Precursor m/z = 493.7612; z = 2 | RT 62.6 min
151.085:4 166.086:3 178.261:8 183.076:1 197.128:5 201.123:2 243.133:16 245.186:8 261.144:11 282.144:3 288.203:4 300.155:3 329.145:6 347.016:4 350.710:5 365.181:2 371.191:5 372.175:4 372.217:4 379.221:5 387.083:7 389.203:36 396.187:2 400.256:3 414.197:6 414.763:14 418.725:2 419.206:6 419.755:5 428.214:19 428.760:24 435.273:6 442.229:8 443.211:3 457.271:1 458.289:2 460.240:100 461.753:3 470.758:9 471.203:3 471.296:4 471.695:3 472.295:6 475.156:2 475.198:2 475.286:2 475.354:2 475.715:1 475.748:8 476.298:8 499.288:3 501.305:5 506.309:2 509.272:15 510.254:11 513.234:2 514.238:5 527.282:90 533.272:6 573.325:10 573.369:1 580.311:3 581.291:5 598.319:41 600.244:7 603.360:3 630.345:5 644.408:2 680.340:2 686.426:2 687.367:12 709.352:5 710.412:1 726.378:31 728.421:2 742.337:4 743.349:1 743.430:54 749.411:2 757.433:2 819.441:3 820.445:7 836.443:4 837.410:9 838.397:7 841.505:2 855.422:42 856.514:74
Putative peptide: EAVNIAQEI
Confidence: very high, 99%
Formula: C42H71N11O16
Monoisotopic mass: 985.5080 Da
Matched intensity: 56%
Cleavages seen: 6 of 8
From protein: Immunoglobulin superfamily containing leucine-rich repeat protein 2 (ISLR2, Q6UXK2)
Residues: 728-736
Protein's organism: Homo sapiens
Observed mass: 985.508 Da
Order taken from the database: E1-V3
Annotated peaks: 261.144 is y2 | 389.203 is y3 | 460.240 is y4 | 573.325 is y5 | 687.367 is y6 | 300.155 is b3 | 414.197 is b4 | 527.282 is b5 | 598.319 is b6 | 726.378 is b7 | 855.422 is b8 | 243.133 is y2-H2O | 371.191 is y3-H2O | 372.175 is y3-NH3 | 442.229 is y4-H2O | 443.211 is y4-NH3 | 183.076 is b2-H2O | 282.144 is b3-H2O | 396.187 is b4-H2O | 509.272 is b5-H2O | 510.254 is b5-NH3 | 580.311 is b6-H2O | 581.291 is b6-NH3 | 709.352 is b7-NH3 | 837.410 is b8-H2O | 838.397 is b8-NH3 | 499.288 is a5 | 329.145 is int(AQE)

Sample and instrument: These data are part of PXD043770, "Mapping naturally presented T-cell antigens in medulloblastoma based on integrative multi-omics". The sample originates from Homo sapiens. Conditions of this sample: material: brain tumor tissue; clinical group: medulloblastoma; extract: HLA class I immunoprecipitation (W6/32). Digestion enzyme: none used. Instrument = Orbitrap Fusion Lumos; fragmentation = CID.